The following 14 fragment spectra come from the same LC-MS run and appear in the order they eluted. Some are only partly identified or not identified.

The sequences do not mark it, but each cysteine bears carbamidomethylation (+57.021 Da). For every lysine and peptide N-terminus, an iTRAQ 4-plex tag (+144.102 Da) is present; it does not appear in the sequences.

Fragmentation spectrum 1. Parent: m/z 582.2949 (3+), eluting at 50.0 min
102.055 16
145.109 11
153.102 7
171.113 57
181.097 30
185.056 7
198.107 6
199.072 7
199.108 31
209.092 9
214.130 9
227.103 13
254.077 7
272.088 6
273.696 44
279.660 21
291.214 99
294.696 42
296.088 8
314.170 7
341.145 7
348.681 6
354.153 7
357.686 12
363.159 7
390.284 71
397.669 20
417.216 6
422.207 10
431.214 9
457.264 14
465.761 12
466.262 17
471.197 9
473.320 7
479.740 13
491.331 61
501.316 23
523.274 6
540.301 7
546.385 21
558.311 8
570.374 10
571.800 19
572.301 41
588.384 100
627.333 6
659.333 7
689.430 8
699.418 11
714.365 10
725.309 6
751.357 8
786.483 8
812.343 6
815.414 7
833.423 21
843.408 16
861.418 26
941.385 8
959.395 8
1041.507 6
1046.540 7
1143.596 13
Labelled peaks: y(1) +K at 291.214; y(2) +V at 390.284; y(3) +T at 491.331; y(4) +P at 588.384; y(4)^2 at 294.696; y(5) +T at 689.430; y(6) +P at 786.483; b(7) at 959.395; y(3)-18 at 473.320; y(4)-18 at 570.374; b(3)-98 at 457.264; b(4)-98 at 558.311; b(4)-98^2 at 279.660; b(5)-18 at 725.309; b(5)-18^2 at 363.159; b(6)-18 at 812.343; b(7)-98 at 861.418; b(7)-18 at 941.385; b(7)-98^2 at 431.214; b(7)-18^2 at 471.197; b(8)-98^2 at 479.740; int. PT-28 at 171.113; int. PT-18 at 181.097; int. PT at 199.108; int. EP-18 at 209.092; int. EP at 227.103; imm E at 102.055; intact tag at 145.109
Sequence: RSS[Phospho]TSSEPTPTVK
Match probability: 0.55
Other possibilities: RS[Phospho]STSSEPTPTVK (confidence 0.20); RSST[Phospho]SSEPTPTVK (confidence 0.20)
Source protein: Cytospin-A (Specc1l, Q2KN98)
Location: 831-843

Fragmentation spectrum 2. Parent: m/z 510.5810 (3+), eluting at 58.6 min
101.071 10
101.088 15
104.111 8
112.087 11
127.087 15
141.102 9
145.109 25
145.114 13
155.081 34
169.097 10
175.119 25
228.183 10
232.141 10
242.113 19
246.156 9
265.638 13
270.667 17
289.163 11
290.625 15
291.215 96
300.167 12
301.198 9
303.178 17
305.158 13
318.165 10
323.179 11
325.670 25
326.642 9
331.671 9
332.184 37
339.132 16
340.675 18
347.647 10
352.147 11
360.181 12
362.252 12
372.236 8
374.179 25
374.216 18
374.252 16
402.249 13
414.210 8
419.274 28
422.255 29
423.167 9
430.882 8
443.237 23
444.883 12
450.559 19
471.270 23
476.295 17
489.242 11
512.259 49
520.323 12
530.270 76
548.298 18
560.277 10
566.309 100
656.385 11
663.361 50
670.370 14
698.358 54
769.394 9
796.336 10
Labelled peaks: y(1) +K at 291.215; y(2) +M at 422.255; y(4) +GS at 566.309; y(5) +P at 663.361; y(5)^2 at 332.184; b(1) +T at 246.156; b(2) +Q at 374.216; b(6) at 796.336; y(4)-18 at 548.298; y(5)-18^2 at 323.179; b(3)-98 at 443.237; b(4)-98 at 530.270; b(6)-98 at 698.358; b(7)-98 at 769.394; int. PG-28 at 127.087; int. PA-28 at 141.102; int. PG at 155.081; int. PA at 169.097; int. PGS at 242.113; imm Q at 101.071; intact tag at 145.109
Sequence: TQS[Phospho]SPAAPGSMK
Match probability: 0.55
Other possibilities: TQSS[Phospho]PAAPGSMK (confidence 0.45)
Source protein: Histone deacetylase 5 (Hdac5, Q9Z2V6)
Location: 648-659

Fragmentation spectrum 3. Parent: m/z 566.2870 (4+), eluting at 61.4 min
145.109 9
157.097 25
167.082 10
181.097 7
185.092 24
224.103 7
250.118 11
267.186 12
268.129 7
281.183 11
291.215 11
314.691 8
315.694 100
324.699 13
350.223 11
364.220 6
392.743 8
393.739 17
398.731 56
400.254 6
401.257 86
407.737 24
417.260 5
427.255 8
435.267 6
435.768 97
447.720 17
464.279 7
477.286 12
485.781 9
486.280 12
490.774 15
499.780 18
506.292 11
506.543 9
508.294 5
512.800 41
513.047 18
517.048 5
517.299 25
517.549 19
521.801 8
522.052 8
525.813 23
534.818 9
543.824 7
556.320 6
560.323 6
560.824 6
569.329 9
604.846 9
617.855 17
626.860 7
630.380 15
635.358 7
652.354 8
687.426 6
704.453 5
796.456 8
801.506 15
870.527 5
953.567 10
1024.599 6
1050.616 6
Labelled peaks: y(1) +K at 291.215; y(5) at 704.453; y(6) +P at 801.506; y(6)^2 at 401.257; b(3)^2 +SGK at 281.183; y(5)-17 at 687.426; y(6)-17^2 at 392.743; y(7)-98 at 870.527; y(7)-98^2 at 435.768; y(9)-98^2 at 534.818; y(11)-98^2 at 626.860; b(4)-98 at 630.380; b(4)-98^2 at 315.694; b(5)-98^2 at 364.220; b(6)-98^2 at 407.737; b(6)-18^2 at 447.720; b(8)-98^2 at 499.780; int. PS-28 at 157.097; int. PS-18 at 167.082; int. PS at 185.092; intact tag at 145.109
Sequence: SGKS[Phospho]PSPSPTS[Phospho]PGSLRK
Match probability: 0.85
Other possibilities: SGKSPS[Phospho]PSPTS[Phospho]PGSLRK (confidence 0.10)
Formula: C82[13C]9H158N25[15N]3O34P2
Source protein: Serine/threonine-protein kinase DCLK1 (Dclk1, Q9JLM8)
Location: 327-343

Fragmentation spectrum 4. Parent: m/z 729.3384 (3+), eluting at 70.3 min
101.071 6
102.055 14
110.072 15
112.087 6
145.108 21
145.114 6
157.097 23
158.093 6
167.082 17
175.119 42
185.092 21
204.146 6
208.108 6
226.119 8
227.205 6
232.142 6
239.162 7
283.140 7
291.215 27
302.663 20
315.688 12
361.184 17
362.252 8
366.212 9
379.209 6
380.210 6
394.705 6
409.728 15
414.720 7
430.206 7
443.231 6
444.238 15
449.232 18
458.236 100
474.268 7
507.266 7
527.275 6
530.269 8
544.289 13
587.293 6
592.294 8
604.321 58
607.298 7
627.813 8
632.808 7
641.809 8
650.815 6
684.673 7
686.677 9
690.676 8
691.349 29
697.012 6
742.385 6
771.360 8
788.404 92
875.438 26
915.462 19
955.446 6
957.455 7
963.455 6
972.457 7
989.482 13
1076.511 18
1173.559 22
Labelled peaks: y(1) +R at 175.119; y(3) +GF at 379.209; y(4) +Q at 507.266; y(5) +P at 604.321; y(5)^2 at 302.663; y(6) +S at 691.349; y(7) +P at 788.404; y(7)^2 at 394.705; y(8) +S at 875.438; y(9) +N at 989.482; y(10) +S at 1076.511; y(11) +P at 1173.559; b(1) +S at 232.142; b(2) +E at 361.184; b(3) +I at 474.268; b(4)^2 +R at 315.688; b(5)^2 +E at 380.210; y(1)-17 at 158.093; y(9)-17 at 972.457; b(5)-17 at 742.385; b(6)-98^2 at 414.720; b(7)-98 at 915.462; b(7)-98^2 at 458.236; b(10)-98^2 at 607.298; b(11)-98^2 at 650.815; b(17)-98^2 at 957.455; a(1) at 204.146; int. SP-28 at 157.097; int. SP-18 at 167.082; int. SP at 185.092; int. PQ at 226.119; int. PQG at 283.140; int. PQGF at 430.206; imm Q at 101.071; imm E at 102.055; imm R-17 at 112.087; intact tag at 145.108
Sequence: SEIRES[Phospho]SPSNSPSPQGFR
Match probability: 0.60
Other possibilities: SEIRESS[Phospho]PSNSPSPQGFR (confidence 0.40)
Source protein: Rab11 family-interacting protein 1 (Rab11fip1, Q9D620)
Location: 334-351

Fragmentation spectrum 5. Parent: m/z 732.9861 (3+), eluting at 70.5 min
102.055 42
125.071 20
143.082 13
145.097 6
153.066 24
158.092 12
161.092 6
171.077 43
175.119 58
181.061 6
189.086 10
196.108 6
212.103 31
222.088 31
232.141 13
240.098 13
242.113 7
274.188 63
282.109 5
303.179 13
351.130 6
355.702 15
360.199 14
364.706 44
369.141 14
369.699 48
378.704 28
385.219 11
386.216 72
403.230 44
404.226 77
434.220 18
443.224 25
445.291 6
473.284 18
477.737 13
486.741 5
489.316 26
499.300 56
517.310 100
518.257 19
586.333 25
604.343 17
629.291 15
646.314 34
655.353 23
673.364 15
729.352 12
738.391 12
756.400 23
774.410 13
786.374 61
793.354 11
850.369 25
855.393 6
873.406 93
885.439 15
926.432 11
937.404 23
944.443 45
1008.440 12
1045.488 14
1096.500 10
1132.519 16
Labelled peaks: y(1) +R at 175.119; y(2) +V at 274.188; y(3) +E at 403.230; y(4) +D at 518.257; y(5) +Q at 646.314; y(6) +M[Oxidation] at 793.354; y(7) +G at 850.369; y(8) +S at 937.404; y(9) +A at 1008.440; b(1) +S at 232.141; b(2) +A at 303.179; b(3) +T at 404.226; b(4) +L at 517.310; b(5) +S at 604.343; y(1)-17 at 158.092; y(3)-18 at 385.219; y(5)-17 at 629.291; y(6)-64 at 729.352; y(7)-64 at 786.374; y(8)-64 at 873.406; y(9)-64 at 944.443; y(10)-64 at 1045.488; y(11)-64 at 1132.519; b(3)-18 at 386.216; b(4)-18 at 499.300; b(5)-18 at 586.333; b(6)-98 at 673.364; b(7)-98 at 774.410; a(4) at 489.316; int. ST-28 at 161.092; int. ST-18 at 171.077; int. ST at 189.086; imm E at 102.055
Sequence: SATLSS[Phospho]TESTASGM[Oxidation]QDEVR
Match probability: 0.55
Other possibilities: SATLSST[Phospho]ESTASGM[Oxidation]QDEVR (confidence 0.20); SATLSSTES[Phospho]TASGM[Oxidation]QDEVR (confidence 0.15); SATLSSTEST[Phospho]ASGM[Oxidation]QDEVR (confidence 0.05)
Source protein: A-kinase anchor protein 12 (Akap12, Q9WTQ5)
Location: 626-644

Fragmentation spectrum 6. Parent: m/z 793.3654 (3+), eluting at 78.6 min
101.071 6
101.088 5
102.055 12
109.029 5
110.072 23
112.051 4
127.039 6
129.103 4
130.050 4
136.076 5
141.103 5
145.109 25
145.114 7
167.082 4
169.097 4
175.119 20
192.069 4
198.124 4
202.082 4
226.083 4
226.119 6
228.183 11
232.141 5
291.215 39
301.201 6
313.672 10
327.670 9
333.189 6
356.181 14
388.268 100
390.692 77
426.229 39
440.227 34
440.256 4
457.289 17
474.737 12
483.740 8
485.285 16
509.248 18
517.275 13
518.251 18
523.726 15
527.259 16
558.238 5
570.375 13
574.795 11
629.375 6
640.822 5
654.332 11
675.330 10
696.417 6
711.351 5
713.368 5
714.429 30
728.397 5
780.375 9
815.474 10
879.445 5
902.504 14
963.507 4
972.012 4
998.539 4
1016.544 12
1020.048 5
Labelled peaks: y(1) +K at 291.215; y(2) +P at 388.268; b(1) +S at 232.141; b(2) +T at 333.189; b(4) +PS at 517.275; b(5) +H at 654.332; b(5)^2 at 327.670; b(6) +G at 711.351; b(6)^2 at 356.181; y(3)-98 at 457.289; y(4)-98 at 570.375; y(6)-98 at 714.429; y(7)-98 at 815.474; y(8)-98 at 902.504; y(9)-98 at 1016.544; b(7)-98 at 780.375; b(7)-98^2 at 390.692; b(8)-98 at 879.445; b(8)-98^2 at 440.227; b(9)-98^2 at 483.740; b(9)-18^2 at 523.726; b(10)-98^2 at 527.259; b(12)-98^2 at 640.822; int. NS at 202.082; imm H at 110.072; intact tag at 145.109
Sequence: STPSHGS[Phospho]VSSLNSTGSLS[Phospho]PK
Match probability: 0.98
Other possibilities: n/a
Formula: C87[13C]6H158N26[15N]2O40P2
Source protein: Epidermal growth factor receptor substrate 15-like 1 (Eps15l1, Q60902)
Location: 238-257

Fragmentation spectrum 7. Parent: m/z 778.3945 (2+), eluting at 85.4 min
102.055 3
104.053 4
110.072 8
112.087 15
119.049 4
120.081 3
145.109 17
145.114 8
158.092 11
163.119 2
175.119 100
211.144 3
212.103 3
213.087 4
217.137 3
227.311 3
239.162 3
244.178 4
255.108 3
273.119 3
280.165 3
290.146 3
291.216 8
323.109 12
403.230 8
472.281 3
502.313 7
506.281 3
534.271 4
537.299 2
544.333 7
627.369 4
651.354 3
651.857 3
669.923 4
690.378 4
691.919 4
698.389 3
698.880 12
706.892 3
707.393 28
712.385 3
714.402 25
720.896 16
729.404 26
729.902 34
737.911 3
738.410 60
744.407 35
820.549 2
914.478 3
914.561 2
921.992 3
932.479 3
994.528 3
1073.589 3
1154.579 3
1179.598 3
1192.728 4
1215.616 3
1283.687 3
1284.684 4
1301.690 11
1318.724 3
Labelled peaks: y(1) +R at 175.119; y(2) +D at 290.146; y(3) +L at 403.230; y(4) +M at 534.271; y(6) +PL at 744.407; b(1) +V at 244.178; b(4) +SGR at 544.333; y(1)-17 at 158.092; y(2)-17 at 273.119; y(8)-98 at 914.478; b(5)-18 at 627.369; b(6)-98 at 714.402; b(11)-98 at 1283.687; precursor-98^2 at 729.404; int. PL at 211.144; imm M at 104.053; imm R-17 at 112.087; intact tag at 145.109; precursor-98^2 13C at 729.902; b(11)-98 13C at 1284.684
Sequence: VSGRTS[Phospho]PLMLDR
Match probability: 0.90
Other possibilities: VSGRT[Phospho]SPLMLDR (confidence 0.05)
Formula: C59[13C]3H111N19[15N]O22PS
Source protein: Serine/arginine repetitive matrix protein 2 (Srrm2, Q8BTI8)
Location: 2346-2357

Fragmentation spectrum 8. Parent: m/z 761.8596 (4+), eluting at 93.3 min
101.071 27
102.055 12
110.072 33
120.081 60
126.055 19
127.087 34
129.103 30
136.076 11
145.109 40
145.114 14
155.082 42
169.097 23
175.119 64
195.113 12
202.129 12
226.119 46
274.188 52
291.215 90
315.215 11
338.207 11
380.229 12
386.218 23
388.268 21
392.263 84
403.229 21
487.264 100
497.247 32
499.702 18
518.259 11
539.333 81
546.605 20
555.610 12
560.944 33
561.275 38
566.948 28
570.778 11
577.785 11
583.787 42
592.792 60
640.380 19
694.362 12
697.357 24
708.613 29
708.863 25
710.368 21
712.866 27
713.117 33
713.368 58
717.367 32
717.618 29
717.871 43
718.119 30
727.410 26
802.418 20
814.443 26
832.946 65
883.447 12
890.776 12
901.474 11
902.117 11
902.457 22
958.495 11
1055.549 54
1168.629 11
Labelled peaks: y(1) +K at 291.215; y(2) +T at 392.263; y(3) +F at 539.333; y(4) +T at 640.380; y(5) +S at 727.410; y(6) +S at 814.443; y(7) +S at 901.474; y(8) +G at 958.495; y(9) +P at 1055.549; y(10) +L at 1168.629; y(15)^2 at 832.946; b(1) +G at 202.129; b(2) +L at 315.215; b(4) +GD at 487.264; y(1)-17 at 274.188; int. PGRAD at 497.247; imm Q at 101.071; imm F at 120.081; intact tag at 145.109
Sequence: GLGDQS[Phospho]SSRTS[Phospho]PGRADLPGSSSTFTK
Match probability: 0.45
Other possibilities: GLGDQSS[Phospho]SRTS[Phospho]PGRADLPGSSSTFTK (confidence 0.10); GLGDQS[Phospho]S[Phospho]SRTSPGRADLPGSSSTFTK (confidence 0.10); GLGDQS[Phospho]SS[Phospho]RTSPGRADLPGSSSTFTK (confidence 0.10)

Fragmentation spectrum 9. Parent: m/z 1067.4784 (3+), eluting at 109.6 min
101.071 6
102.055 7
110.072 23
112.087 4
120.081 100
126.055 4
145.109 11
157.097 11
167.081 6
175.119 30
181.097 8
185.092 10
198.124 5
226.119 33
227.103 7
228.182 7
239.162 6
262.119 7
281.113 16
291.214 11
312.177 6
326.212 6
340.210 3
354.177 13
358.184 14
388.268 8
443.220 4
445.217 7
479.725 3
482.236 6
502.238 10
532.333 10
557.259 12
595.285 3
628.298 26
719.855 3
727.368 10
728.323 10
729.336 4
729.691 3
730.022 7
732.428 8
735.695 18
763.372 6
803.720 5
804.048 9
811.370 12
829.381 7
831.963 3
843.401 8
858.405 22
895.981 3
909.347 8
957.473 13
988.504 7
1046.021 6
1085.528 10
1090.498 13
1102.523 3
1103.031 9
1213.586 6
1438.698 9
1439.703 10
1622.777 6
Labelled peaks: y(1) +R at 175.119; y(2) +H at 312.177; y(3) +M at 443.220; y(5) +GQ at 628.298; y(6) +V at 727.368; y(7) +M at 858.405; y(8) +V at 957.473; y(9) +Q at 1085.528; y(10) +Q at 1213.586; y(12) +PQ at 1438.698; y(12)^2 at 719.855; y(13)^2 +S at 763.372; y(14) +P at 1622.777; b(3)-98 at 358.184; b(4)-98 at 445.217; b(5)-98 at 502.238; b(7)-98 at 728.323; b(8)-98 at 829.381; b(8)-18 at 909.347; b(10)-98 at 1090.498; int. VG at 157.097; int. PS-18 at 167.081; int. PS at 185.092; int. PQ-28 at 198.124; int. PQ at 226.119; int. PE at 227.103; int. FN at 262.119; int. PQQ at 354.177; int. PQQQ at 482.236; imm Q at 101.071; imm E at 102.055; imm H at 110.072; imm R-17 at 112.087; imm F at 120.081; intact tag at 145.109; y(12) 13C at 1439.703
Sequence: SGS[Phospho]SGPETFNVGSM[Oxidation]PSPQQQVMVGQMHR
Match probability: 0.65
Other possibilities: S[Phospho]GSSGPETFNVGSM[Oxidation]PSPQQQVMVGQMHR (confidence 0.20); SGSS[Phospho]GPETFNVGSM[Oxidation]PSPQQQVMVGQMHR (confidence 0.15)
Source protein: Talin-2 (Tln2, Q71LX4)
Location: 459-486

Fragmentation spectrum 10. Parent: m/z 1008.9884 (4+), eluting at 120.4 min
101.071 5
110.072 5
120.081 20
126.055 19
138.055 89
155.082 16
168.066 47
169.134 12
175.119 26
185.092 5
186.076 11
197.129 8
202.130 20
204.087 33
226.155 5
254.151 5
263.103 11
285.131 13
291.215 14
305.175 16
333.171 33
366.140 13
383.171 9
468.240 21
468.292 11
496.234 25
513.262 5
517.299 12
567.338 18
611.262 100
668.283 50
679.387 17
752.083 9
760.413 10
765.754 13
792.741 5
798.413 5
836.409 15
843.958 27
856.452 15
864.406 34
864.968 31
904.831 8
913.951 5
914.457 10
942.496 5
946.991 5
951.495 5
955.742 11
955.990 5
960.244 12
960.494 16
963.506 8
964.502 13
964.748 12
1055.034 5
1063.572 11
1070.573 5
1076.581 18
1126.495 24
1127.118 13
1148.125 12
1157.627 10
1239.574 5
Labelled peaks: y(1) +R at 175.119; y(4) +PPV at 468.292; y(6) +PN at 679.387; y(9)^2 +PTR at 517.299; y(17)^2 at 913.951; b(1) +G at 202.130; b(2) +M at 333.171; b(3) +Y at 496.234; b(4) +D at 611.262; b(5) +G at 668.283; b(7) +PV at 864.406; b(9) +FD at 1126.495; b(10) +L at 1239.574; y(17)-98^2 at 864.968; b(18)-98^2 at 1055.034; a(2) at 305.175; a(3) at 468.240; a(7) at 836.409; int. GP at 155.082; int. PV-28 at 169.134; int. PV at 197.129; int. GPV at 254.151; int. FD at 263.103; imm F at 120.081; y(17)^2 13C at 914.457
Sequence: GMYDGPVFDLTTTPKGGT[Phospho]PAGSTRGS[Phospho]PTRPNPPVR
Match probability: 0.35
Other possibilities: GMYDGPVFDLTTT[Phospho]PKGGTPAGSTRGS[Phospho]PTRPNPPVR (confidence 0.15); GMYDGPVFDLTTTPKGGT[Phospho]PAGS[Phospho]TRGSPTRPNPPVR (confidence 0.10); GMYDGPVFDLTTTPKGGT[Phospho]PAGST[Phospho]RGSPTRPNPPVR (confidence 0.05)

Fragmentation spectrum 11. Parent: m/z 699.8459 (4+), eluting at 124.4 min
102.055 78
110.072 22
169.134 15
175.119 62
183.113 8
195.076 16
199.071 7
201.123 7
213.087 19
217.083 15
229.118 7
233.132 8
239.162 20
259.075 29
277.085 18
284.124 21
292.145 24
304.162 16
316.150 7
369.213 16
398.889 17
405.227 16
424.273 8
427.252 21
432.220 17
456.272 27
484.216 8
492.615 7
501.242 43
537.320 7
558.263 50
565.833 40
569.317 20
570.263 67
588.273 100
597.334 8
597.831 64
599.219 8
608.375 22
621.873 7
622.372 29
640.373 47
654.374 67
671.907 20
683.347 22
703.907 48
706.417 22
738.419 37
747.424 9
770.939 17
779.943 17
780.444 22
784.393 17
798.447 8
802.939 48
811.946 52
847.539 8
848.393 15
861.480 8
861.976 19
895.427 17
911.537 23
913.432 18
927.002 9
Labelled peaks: y(1) +R at 175.119; y(2) +E at 304.162; y(3) +Q at 432.220; y(4) +S[Phospho] at 599.219; b(1) +M[Oxidation] at 292.145; b(2) +L at 405.227; b(5) +PKH at 911.537; b(5)^2 at 456.272; b(7)^2 +PE at 569.317; b(8)^2 +G at 597.831; b(8)^3 at 398.889; b(9)^2 +I at 654.374; b(10)^2 +V at 703.907; b(11)^2 +S at 747.424; b(12)^2 +E at 811.946; b(13)^2 +V at 861.480; y(4)-98 at 501.242; y(5)-98 at 588.273; y(7)-98 at 848.393; b(5)-64 at 847.539; b(11)-18^2 at 738.419; b(12)-18^2 at 802.939; int. LS-18 at 183.113; int. SE-18 at 199.071; int. LS at 201.123; int. SE at 217.083; int. EV at 229.118; int. EM[Oxidation]-18 at 259.075; int. EM[Oxidation] at 277.085; int. PEG at 284.124; int. VSE at 316.150; imm E at 102.055; imm H at 110.072
Sequence: M[Oxidation]LPKHPEGIVSEVEM[Oxidation]LSS[Phospho]QER
Match probability: 0.98
Other possibilities: n/a
Formula: C110[13C]6H195N30[15N]2O41PS2
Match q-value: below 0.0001
Source protein: A-kinase anchor protein 12 (Akap12, Q9WTQ5)
Location: 472-492

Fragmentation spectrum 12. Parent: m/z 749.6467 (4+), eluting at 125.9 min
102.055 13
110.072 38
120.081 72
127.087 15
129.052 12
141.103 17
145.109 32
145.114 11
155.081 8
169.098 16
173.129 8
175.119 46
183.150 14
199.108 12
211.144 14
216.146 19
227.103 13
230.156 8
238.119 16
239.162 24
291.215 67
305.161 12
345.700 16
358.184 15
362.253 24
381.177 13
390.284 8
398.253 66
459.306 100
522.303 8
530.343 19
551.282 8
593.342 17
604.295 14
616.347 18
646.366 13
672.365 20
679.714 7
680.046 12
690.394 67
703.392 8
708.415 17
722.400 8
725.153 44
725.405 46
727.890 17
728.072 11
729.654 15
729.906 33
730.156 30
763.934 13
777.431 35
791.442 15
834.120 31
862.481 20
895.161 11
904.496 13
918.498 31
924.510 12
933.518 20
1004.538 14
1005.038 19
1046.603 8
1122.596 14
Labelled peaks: y(1) +R at 175.119; y(4) +SIF at 522.303; y(5) +A at 593.342; y(6) +P at 690.394; y(6)^2 at 345.700; y(7) +T at 791.442; y(8) +A at 862.481; y(9) +A at 933.518; y(10) +L at 1046.603; y(20)^2 at 1004.538; y(25)^3 at 834.120; b(1) +A at 216.146; y(2)-17 at 305.161; y(22)-17^2 at 1122.596; b(3)-98 at 398.253; precursor-98^4 at 725.153; int. PGPE at 381.177; imm E at 102.055; imm F at 120.081; intact tag at 145.109; precursor-98^4 13C at 725.405; y(20)^2 13C at 1005.038
Sequence: ALS[Phospho]PAAPRPSRGPSPGPELAATPASIFR
Match probability: 0.90
Other possibilities: n/a
Formula: C127[13C]3H212N38[15N]O40P
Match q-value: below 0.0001
Source protein: GAS2-like protein 1 (Gas2l1, Q8JZP9)
Location: 480-507

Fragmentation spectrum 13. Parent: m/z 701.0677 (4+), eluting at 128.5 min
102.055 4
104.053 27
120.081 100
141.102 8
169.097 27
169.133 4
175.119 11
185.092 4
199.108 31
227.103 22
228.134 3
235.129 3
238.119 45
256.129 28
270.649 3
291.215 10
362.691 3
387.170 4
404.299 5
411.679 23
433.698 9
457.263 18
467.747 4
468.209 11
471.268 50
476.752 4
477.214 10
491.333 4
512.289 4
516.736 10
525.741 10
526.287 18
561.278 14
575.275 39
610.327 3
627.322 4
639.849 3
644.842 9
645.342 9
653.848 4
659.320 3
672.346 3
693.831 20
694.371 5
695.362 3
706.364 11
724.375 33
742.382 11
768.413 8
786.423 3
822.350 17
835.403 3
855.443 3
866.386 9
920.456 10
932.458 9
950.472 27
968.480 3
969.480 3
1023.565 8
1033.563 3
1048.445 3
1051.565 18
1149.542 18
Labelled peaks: y(1) +R at 175.119; y(5) at 471.268; y(8) +PSS[Phospho] at 822.350; y(8)^2 at 411.679; y(10) +PE at 1048.445; b(6) at 866.386; b(6)^2 at 433.698; b(7)^2 +S at 477.214; b(8)^2 +P at 525.741; b(9) +V at 1149.542; b(9)^2 at 575.275; b(11)^2 +PA at 659.320; y(6)-98^2 at 270.649; y(7)-98 at 627.322; y(8)-98 at 724.375; y(8)-98^2 at 362.691; y(10)-98 at 950.472; b(3)-98 at 457.263; b(6)-98 at 768.413; b(7)-98 at 855.443; b(7)-18^2 at 468.209; b(8)-98^2 at 476.752; b(8)-18^2 at 516.736; b(9)-98 at 1051.565; b(9)-98^2 at 526.287; b(11)-98^2 at 610.327; b(12)-98^2 at 653.848; b(12)-18^2 at 693.831; int. PA-28 at 141.102; int. PA at 169.097; int. SP at 185.092; int. PE-28 at 199.108; int. PE at 227.103; int. PAS-18 at 238.119; int. PAS at 256.129; int. PASM at 387.170; imm E at 102.055; imm M at 104.053; imm F at 120.081
Sequence: SRS[Phospho]PVDSPVPASMFAPEPSS[Phospho]PGAAR
Match probability: 0.75
Other possibilities: S[Phospho]RSPVDSPVPASMFAPEPSS[Phospho]PGAAR (confidence 0.20)
Source protein: GTP-binding protein 1 (Gtpbp1, O08582)
Location: 6-30

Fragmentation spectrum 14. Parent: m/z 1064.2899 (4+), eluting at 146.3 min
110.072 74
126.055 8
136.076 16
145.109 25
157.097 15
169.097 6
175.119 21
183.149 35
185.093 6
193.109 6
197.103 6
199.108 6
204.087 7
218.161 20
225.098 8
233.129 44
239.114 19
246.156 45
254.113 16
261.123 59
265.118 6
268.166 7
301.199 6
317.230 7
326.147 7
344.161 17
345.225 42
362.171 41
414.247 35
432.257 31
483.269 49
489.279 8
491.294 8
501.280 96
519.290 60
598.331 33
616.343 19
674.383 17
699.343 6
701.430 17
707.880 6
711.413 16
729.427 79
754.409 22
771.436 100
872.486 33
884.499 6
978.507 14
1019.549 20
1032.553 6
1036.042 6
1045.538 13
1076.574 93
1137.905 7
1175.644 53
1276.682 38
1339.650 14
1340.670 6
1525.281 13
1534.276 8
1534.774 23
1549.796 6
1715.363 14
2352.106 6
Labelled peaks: y(1) +R at 175.119; y(6) at 674.383; y(7) +P at 771.436; y(8) +T at 872.486; y(9) +F at 1019.549; y(10) +G at 1076.574; y(11) +V at 1175.644; y(12) +T at 1276.682; b(1) +T at 246.156; b(2) +V at 345.225; b(3) +S at 432.257; b(4) +S at 519.290; b(5) +P at 616.343; b(6) +I at 729.427; y(7)-17 at 754.409; y(20)-18^2 at 1036.042; y(30)-17^2 at 1534.276; b(3)-18 at 414.247; b(4)-18 at 501.280; b(5)-18 at 598.331; b(6)-18 at 711.413; a(1) at 218.161; a(2) at 317.230; a(4) at 491.294; a(6) at 701.430; int. VG at 157.097; int. SP at 185.093; int. SH-28 at 197.103; int. TP at 199.108; int. SH at 225.098; int. PY-28 at 233.129; int. HT at 239.114; int. PY at 261.123; int. PGL at 268.166; int. SHT at 326.147; imm H at 110.072; imm Y at 136.076; intact tag at 145.109; y(30)-17^2 13C at 1534.774
Sequence: TVSSPIPYT[Phospho]PSPSSSRPISPGLSYASHTVGFTPPTSLTR
Match probability: 0.40
Other possibilities: TVSSPIPYTPS[Phospho]PSSSRPISPGLSYASHTVGFTPPTSLTR (confidence 0.20); TVSSPIPYTPSPSSSRPIS[Phospho]PGLSYASHTVGFTPPTSLTR (confidence 0.10)

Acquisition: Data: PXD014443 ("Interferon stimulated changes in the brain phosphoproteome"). The sample derives from Mus musculus. The study asks how type I interferon (IFN-α) changes protein phosphorylation in the brain. Primary mouse microglia and astrocytes were treated with IFN-α for 0, 5, 15 and 30 min, and cerebella of transgenic GIFN39 mice with brain-targeted IFN-α production were compared with wild-type mice. Conditions were multiplexed with isobaric labels, and peptides were split into phospho-enriched and non-phosphorylated populations with HILIC fractionation. Conditions of this sample: material: primary astrocytes; extract: singly phosphorylated peptides; fraction: 2. Protease used: trypsin. Data acquired on Q Exactive.